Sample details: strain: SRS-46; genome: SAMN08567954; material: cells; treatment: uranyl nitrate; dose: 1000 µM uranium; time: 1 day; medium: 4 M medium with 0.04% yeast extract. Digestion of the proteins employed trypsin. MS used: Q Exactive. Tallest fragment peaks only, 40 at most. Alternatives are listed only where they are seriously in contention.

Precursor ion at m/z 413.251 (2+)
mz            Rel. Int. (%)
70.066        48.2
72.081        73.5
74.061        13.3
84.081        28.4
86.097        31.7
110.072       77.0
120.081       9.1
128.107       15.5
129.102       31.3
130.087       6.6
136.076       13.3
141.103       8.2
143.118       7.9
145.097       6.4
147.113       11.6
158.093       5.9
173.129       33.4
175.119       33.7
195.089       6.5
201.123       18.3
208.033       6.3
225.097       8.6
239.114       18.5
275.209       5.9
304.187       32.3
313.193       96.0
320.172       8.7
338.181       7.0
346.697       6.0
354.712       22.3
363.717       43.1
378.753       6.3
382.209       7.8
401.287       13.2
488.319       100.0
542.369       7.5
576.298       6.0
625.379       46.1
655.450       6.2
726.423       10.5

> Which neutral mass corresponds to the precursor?
(m/z − 1.00728) × 2 = 824.487 Da.

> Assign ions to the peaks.
72.081 immonium V | 74.061 immonium T | 86.097 immonium L/I | 110.072 immonium H | 158.093 y_1-NH3 | 173.129 a_2 | 175.119 y_1 | 201.123 b_2 | 225.097 internal HS | 239.114 internal TH | 304.187 y_5-H2O++ | 313.193 y_5++ | 320.172 b_3-H2O | 338.181 b_3 | 354.712 y_6-H2O++ | 363.717 y_6++ | 401.287 y_3 | 488.319 y_4 | 625.379 y_5 | 726.423 y_6

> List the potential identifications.
- VTHSLLR, high, 99%

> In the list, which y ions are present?
y1, y3, y4, y5 and y6.